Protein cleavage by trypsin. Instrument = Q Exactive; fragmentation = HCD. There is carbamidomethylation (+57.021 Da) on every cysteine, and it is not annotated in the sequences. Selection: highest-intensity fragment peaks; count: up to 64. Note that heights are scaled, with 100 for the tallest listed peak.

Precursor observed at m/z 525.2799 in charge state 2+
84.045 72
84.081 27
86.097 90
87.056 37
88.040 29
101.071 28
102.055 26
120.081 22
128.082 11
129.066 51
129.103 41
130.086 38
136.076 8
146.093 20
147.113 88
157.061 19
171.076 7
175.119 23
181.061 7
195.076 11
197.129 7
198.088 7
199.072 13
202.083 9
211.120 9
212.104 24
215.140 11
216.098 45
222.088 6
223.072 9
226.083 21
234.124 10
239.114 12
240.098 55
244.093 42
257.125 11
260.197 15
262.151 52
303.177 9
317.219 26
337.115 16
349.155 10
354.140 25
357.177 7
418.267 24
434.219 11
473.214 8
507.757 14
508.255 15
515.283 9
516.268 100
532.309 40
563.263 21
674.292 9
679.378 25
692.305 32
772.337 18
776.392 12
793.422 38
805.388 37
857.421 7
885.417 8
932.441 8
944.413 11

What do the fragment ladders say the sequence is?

The precursor at m/z 525.2799, charge 2+, has a neutral mass of 1048.545 Da.

y series (read from the C-terminus; start 19.018, water plus a proton):
y1 147.113: +128.095 = K
y2 260.197: +113.084 = L/I
y3 317.219: +57.022 = G
y4 418.267: +101.048 = T
y5 532.309: +114.042 = N
y6 679.378: +147.069 = F
y7 793.422: +114.044 = N
Gap from the last y ion to MH+: 256.13 = tentatively Q + Q

Sequence with mass gaps: (256.13 Da)NFNTGLK. L stands for leucine or isoleucine, which have the same mass.

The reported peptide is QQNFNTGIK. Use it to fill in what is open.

256.13 = QQ (calculated 256.117)
Its calculated mass is 1048.530 Da, and the precursor gives 1048.545.

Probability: 0.90
Peak annotations:
- imm(Q-NH3), 84.045
- imm(K-NH3), 84.081
- imm(L/I), 86.097
- imm(N), 87.056
- a_1, 101.071
- imm(F), 120.081
- y_1-H2O, 129.103
- y_1-NH3, 130.086
- y_1, 147.113
- int(NT-H2O), 198.088
- int(NT), 216.098
- b_2-H2O, 239.114
- b_2-NH3, 240.098
- b_2, 257.125
- y_2, 260.197
- y_3, 317.219
- b_3-NH3, 354.140
- y_4, 418.267
- y_5-NH3, 515.283
- parent-H2O(2+), 516.268
- y_5, 532.309
- y_6, 679.378
- b_7-H2O, 772.337
- y_7-NH3, 776.392
- y_7, 793.422
- b_8-H2O, 885.417
Another precursor seems to contribute: NELEEMQR/2 at m/z 524.74, with y_1 175.119, b_2 244.093, y_2 303.177, b_3 357.177, y_3 434.219, y_4 563.263, y_5 692.305, y_6 805.388